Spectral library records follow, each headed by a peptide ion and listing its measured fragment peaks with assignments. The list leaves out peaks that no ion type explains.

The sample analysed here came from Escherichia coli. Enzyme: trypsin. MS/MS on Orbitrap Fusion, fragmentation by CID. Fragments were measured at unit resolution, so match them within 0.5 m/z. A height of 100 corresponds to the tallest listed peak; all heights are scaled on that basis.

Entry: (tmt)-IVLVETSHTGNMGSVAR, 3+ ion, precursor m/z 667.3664
489.3 13 y5+
506.2 23 y10-H2O++
515.4 17 y10++
545.8 16 b8-H2O++
555.1 31 b8++
605.3 36 b9++
609.4 16 y12++
620.2 13 y6+
634.1 20 b10++
654.5 19 b4+
661.4 100 parent-H2O+++
691.0 18 b11++
756.4 13 b12++
783.5 28 b5+
791.3 47 y8+
884.6 18 b6+
892.4 53 y9+
893.4 18 y9+ M+1
953.6 23 b7-H2O+
971.5 23 b7+
1029.4 13 y10+
Chance of being right: 99%

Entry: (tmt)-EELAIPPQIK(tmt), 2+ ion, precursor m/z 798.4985
376.3 8 y1+
488.2 5 b2+
489.2 9 y2+
600.3 4 y3-NH3+
601.3 9 b3+
617.3 8 y3+
672.3 49 b4+
673.4 8 b4+ M+1
714.4 10 y4+
757.5 8 a5+
785.4 91 b5+
786.3 14 b5+ M+1
789.3 6 parent-H2O++
811.5 100 y5+
812.4 14 y5+ M+1
865.5 3 b6-NH3+
924.5 12 y6+
995.5 8 y7+
1107.6 3 b8+
1108.7 7 y8+
1237.6 4 y9+
Chance of being right: 99%